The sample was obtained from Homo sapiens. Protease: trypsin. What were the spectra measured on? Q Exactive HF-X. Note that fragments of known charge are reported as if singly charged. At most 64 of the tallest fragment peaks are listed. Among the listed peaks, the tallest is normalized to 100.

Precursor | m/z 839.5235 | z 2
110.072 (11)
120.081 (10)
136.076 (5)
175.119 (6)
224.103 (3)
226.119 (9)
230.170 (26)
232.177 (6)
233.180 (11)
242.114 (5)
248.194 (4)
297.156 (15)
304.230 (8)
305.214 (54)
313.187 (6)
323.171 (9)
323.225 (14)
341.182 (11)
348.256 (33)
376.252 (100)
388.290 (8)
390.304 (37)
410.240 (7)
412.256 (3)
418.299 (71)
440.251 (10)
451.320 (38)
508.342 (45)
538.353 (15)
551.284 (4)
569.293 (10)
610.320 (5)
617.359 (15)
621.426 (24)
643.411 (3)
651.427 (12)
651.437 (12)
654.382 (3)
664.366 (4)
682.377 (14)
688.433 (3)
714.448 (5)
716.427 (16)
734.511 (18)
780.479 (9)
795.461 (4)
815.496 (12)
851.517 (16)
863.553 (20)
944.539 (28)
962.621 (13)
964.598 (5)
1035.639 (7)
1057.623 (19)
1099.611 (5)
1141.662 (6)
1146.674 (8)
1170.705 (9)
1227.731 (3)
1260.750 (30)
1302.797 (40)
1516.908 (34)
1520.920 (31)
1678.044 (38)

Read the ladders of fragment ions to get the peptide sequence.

With a charge of 2+, the precursor at m/z 839.5235 amounts to 1677.032 Da as a neutral molecule.

y series, read from the C-terminus, beginning at water plus a proton (19.018):
y1 451.320: +432.302 = K(+304.21)
y2 508.342: +57.022 = G
y3 621.426: +113.084 = L/I
y4 734.511: +113.085 = L/I
y5 863.553: +129.042 = E
y6 962.621: +99.068 = V
y? 1302.797: +340.176 = an unread stretch
Gap between the last y ion and the whole peptide (MH+): 375.24 = A with the terminal +304.21

The b ladder begins at 1.007 (a proton) and is read from the N-terminus:
b1 376.252: +375.245 = A with the terminal +304.21
b? 617.359: +241.107 = an unread stretch
b? 716.427: +99.068 = V
b? 815.496: +99.069 = V
b? 944.539: +129.043 = E
b? 1057.623: +113.084 = L/I
b? 1170.705: +113.082 = L/I
b? 1227.731: +57.026 = G
Remainder from the last b ion to MH+ minus water: 432.30 = K(+304.21)

Result: [TMTpro]-A<gap 241.107>VVELLGK[TMTpro], incomplete where a mass is shown. Each L may be isoleucine.

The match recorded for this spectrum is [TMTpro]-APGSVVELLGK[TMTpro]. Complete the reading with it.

The gap of 241.107 is PGS, calculated 241.106.
Its calculated mass is 1677.032 Da, and the precursor gives 1677.032.

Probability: 99%
Ions assigned:
376.252 b_1
305.214 cleaved tag
508.342 y_2
1302.797 y_10
451.320 y_1
1678.044 precursor
348.256 a_1
944.539 b_7
621.426 y_3
863.553 y_5
1057.623 b_8
734.511 y_4
716.427 b_5
617.359 b_4
962.621 y_6
815.496 b_6
341.182 internal PGSV
569.293 internal PGSVVE
440.251 internal PGSVV
1170.705 b_9
242.114 internal PGS
688.433 a_5
224.103 internal PGS-H2O
1227.731 b_10